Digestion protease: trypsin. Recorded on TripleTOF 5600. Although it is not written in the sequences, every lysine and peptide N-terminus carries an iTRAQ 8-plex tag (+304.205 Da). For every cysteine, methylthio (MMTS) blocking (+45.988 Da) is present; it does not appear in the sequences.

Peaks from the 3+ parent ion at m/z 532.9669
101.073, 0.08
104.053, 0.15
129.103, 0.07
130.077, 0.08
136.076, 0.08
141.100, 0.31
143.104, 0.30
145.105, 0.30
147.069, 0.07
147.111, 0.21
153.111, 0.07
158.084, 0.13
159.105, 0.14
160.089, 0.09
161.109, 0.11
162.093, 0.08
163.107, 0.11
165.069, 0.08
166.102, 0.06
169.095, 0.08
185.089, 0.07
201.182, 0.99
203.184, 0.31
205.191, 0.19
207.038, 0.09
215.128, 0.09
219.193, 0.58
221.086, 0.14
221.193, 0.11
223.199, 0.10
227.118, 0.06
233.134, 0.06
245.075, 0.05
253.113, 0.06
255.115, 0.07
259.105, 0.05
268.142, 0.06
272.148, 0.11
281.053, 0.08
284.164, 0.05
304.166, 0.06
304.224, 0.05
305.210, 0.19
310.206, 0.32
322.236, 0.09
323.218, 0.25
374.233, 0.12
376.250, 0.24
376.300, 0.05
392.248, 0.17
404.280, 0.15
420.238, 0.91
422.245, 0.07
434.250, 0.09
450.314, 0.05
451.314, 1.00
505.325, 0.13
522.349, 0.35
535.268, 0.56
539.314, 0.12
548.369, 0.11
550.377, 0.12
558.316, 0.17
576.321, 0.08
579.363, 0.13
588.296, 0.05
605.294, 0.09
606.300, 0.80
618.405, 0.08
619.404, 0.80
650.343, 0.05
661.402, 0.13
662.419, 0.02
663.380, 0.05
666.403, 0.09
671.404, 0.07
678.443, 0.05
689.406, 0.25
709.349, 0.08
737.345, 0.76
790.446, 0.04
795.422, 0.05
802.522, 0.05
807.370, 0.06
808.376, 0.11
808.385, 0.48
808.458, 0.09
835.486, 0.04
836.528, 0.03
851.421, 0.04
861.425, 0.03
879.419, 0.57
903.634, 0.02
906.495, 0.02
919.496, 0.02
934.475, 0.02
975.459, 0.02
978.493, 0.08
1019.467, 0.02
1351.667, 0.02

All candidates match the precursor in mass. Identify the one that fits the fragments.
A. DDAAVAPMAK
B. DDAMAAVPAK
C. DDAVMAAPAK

Answer B: DDAMAAVPAK.

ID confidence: firm
Fragment annotation: y1 451.314; y2 522.349; y3 619.404; y3(2+) 310.206; b1 420.238; b2 535.268; b3 606.300; b4 737.345; b5 808.385; b6 879.419; b7 978.493; y2-NH3 505.325; b3-H2O 588.296; b6-H2O 861.425; a1 392.248; a4 709.349; a6 851.421; internal PA 169.095; Imm-M 104.053; intact tag 305.210